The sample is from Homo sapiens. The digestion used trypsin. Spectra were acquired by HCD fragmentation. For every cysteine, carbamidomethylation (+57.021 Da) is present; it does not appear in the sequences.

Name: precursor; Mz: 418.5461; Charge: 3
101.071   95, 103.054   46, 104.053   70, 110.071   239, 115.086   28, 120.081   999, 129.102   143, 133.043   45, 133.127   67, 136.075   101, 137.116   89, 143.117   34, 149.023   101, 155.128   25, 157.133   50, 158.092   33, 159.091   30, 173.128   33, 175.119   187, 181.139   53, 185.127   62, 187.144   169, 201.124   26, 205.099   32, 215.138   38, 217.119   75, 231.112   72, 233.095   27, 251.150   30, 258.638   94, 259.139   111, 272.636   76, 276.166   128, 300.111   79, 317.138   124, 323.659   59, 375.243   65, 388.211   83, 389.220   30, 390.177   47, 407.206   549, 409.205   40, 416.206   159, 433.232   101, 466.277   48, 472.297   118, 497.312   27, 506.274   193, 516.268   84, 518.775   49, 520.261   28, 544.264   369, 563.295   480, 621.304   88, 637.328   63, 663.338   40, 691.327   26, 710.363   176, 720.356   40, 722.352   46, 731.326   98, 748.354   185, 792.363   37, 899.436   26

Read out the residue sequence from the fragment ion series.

With m/z 418.5461 and charge 3+, the precursor has a neutral mass of 1252.616 Da.

y ladder from the C-terminus, baseline water + proton = 19.018:
y1 175.119: +156.101 = R
y2 276.166: +101.047 = T
y3 407.206: +131.040 = M
y4 506.274: +99.068 = V
y5 563.295: +57.021 = G
y6 710.363: +147.068 = F
Delta (MH+ - last y): 543.26 = residues not identified by this step

b ladder from the N-terminus, baseline proton = 1.007:
b2 317.138: +316.131 = tentatively C(+57.02) + R, order unknown
b3 416.206: +99.068 = V
b4 544.264: +128.058 = Q
b5 691.327: +147.063 = F
b6 748.354: +57.027 = G

From these steps alone: [316.131]VQFGVMTR.

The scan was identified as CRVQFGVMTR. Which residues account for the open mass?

C[Carbamidomethyl]R accounts for the 316.131 gap (calc. 316.132).
Its calculated mass is 1252.617 Da, and the precursor gives 1252.616.

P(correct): 99%
Annotation: 101.07 = immonium Q | 104.05 = immonium M | 120.08 = immonium F | 133.04 = a1+ | 158.09 = y1-NH3+ | 175.12 = y1+ | 205.10 = int. MT-CO | 233.10 = int. MT | 259.14 = y2-NH3+ | 272.64 = b4++ | 276.17 = y2+ | 300.11 = b2-NH3+ | 317.14 = b2+ | 388.21 = a3+ | 390.18 = y3-NH3+ | 407.21 = y3+ | 416.21 = b3+ | 506.27 = y4+ | 516.27 = a4+ | 544.26 = b4+ | 563.30 = y5+ | 663.34 = a5+ | 691.33 = b5+ | 710.36 = y6+ | 720.36 = a6+ | 731.33 = b6-NH3+ | 748.35 = b6+